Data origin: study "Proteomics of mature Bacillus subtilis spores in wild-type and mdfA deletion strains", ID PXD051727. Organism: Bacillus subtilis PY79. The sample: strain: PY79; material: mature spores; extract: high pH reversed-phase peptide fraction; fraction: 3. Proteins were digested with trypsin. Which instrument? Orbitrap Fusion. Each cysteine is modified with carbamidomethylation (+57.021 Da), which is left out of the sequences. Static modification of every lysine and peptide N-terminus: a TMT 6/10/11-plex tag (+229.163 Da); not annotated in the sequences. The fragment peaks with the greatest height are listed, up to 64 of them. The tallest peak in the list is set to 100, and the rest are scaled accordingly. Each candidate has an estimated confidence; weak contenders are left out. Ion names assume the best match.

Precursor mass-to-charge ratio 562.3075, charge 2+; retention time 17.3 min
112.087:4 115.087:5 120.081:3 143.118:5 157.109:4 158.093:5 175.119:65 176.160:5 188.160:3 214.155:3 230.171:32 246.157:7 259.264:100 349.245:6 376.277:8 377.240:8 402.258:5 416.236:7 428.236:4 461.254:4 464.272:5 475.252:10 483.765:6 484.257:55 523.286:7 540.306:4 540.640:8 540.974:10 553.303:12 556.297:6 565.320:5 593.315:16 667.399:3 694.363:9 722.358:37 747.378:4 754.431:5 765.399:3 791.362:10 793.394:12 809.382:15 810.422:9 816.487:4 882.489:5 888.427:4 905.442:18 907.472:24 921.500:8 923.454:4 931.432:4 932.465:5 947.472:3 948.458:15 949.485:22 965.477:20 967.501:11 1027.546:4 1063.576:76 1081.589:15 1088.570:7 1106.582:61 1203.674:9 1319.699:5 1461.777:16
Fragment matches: y1 +R = 175.119; y3 +AR = 402.258; y6 +SEE = 747.378; b1 +F = 377.240; b2 +S = 464.272; b3 +E = 593.315; b4 +E = 722.358; b5 +A = 793.394; b6++ +R = 475.252; y1-H2O = 157.109; y1-NH3 = 158.093; b6-NH3 = 932.465; a1 = 349.245; a3 = 565.320; a4 = 694.363; a5 = 765.399; prec-H2O++ = 553.303; imm. R-NH3 = 112.087; imm. F = 120.081; cleaved tag = 230.171
Peptide matches:
#1 FSEEARR 99%
Mods: only the fixed ones; Elemental formula: C45[13C]4H79N14[15N]O15; Monoisotopic mass: 1122.5985 Da; Bonds covered: 6 of 6; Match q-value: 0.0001; Protein: Chaperonin GroEL (groEL, P28598); Location: 7-13; Protein's organism: Bacillus subtilis; Measured neutral mass: 1122.600 Da